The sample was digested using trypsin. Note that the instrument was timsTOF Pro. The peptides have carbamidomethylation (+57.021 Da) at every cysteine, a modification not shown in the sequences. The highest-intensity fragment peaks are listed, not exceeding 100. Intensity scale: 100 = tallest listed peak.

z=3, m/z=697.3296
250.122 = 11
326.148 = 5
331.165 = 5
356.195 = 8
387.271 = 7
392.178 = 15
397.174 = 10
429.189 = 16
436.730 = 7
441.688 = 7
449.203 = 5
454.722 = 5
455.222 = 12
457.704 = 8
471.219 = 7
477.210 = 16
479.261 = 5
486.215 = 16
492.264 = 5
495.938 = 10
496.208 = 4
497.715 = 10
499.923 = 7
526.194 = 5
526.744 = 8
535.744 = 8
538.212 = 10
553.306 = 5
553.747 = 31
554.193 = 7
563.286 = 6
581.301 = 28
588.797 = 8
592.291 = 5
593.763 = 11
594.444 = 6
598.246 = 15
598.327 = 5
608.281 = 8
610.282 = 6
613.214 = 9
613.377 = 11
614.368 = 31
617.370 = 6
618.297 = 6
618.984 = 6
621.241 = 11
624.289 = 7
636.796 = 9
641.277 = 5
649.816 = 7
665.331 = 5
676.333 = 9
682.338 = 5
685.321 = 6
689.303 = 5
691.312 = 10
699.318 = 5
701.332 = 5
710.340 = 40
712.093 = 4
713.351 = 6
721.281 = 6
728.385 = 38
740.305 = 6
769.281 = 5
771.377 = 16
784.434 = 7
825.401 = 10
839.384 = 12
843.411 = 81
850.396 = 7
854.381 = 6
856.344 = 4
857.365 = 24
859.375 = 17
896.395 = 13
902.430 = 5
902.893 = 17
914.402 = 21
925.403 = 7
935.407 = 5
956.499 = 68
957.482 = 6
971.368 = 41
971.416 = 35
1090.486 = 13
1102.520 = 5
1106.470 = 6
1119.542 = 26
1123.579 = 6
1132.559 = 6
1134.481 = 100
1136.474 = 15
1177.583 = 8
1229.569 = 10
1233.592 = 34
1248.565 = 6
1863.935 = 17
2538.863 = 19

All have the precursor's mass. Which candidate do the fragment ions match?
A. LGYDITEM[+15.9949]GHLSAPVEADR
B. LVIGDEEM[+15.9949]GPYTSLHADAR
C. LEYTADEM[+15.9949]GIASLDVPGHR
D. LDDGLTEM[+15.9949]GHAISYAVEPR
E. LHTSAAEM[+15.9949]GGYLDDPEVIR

The peptide is LHTSAAEM[+15.9949]GGYLDDPEVIR (E). b and y ions matched in the spectrum: 4 for A, 1 for B, 0 for C, 0 for D and 16 for E.

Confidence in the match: confident
Ion assignments:
387.271	y3
613.377	y5
728.385	y6
843.411	y7
956.499	y8
1119.542	y9
588.797	y10^2+
1233.592	y11
581.301	b6
710.340	b7
857.365	b8
429.189	b8^2+
914.402	b9
457.704	b9^2+
971.416	b10
486.215	b10^2+
1134.481	b11
624.289	b12^2+
825.401	y7-18
1102.520	y9-17
492.264	b5-18
563.286	b6-18
839.384	b8-18
850.396	b9-64
896.395	b9-18
477.210	b10-18^2+
1229.569	b12-18
553.306	a6
392.178	internal-YLD
449.203	internal-GYLD